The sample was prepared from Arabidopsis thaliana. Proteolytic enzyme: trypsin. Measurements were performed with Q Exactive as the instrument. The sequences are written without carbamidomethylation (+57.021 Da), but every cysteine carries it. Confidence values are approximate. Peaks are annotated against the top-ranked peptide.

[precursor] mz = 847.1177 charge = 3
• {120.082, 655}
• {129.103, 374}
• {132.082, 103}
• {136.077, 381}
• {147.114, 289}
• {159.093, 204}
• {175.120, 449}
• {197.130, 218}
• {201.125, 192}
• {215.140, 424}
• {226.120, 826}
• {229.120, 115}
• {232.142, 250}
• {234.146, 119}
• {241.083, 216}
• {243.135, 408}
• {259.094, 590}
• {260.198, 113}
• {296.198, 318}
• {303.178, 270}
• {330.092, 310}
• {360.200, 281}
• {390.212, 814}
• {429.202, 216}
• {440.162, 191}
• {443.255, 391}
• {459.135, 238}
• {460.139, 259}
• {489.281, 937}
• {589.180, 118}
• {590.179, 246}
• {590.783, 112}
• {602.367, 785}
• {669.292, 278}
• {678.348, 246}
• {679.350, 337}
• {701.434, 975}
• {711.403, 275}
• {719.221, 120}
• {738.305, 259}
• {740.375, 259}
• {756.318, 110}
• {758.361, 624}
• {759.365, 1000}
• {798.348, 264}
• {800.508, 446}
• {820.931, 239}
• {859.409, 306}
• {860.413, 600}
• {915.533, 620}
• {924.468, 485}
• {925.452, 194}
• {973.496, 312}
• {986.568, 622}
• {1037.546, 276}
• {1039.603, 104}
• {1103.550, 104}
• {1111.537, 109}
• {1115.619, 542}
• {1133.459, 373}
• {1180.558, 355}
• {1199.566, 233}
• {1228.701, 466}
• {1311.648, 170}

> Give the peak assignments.
175.120 → y1+ +R
232.142 → y2+ +G
303.178 → y3+ +A
390.212 → y4+ +S
489.281 → y5+ +V
602.367 → y6+ +L
701.434 → y7+ +V
800.508 → y8+ +V
915.533 → y9+ +D
986.568 → y10+ +A
1115.619 → y11+ +E
1228.701 → y12+ +L
215.140 → b2+ +LT
443.255 → b4+ +VE
1111.537 → b11+
1311.648 → b13+ +SI
197.130 → b2-H2O+
296.198 → b3-H2O+
1180.558 → b12-H2O+
201.125 → int TV
229.120 → int VE
243.135 → int LE
429.202 → int LEAD

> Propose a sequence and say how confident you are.
LTVEPAEGGEQSILEADVVLVSAGR [0.99]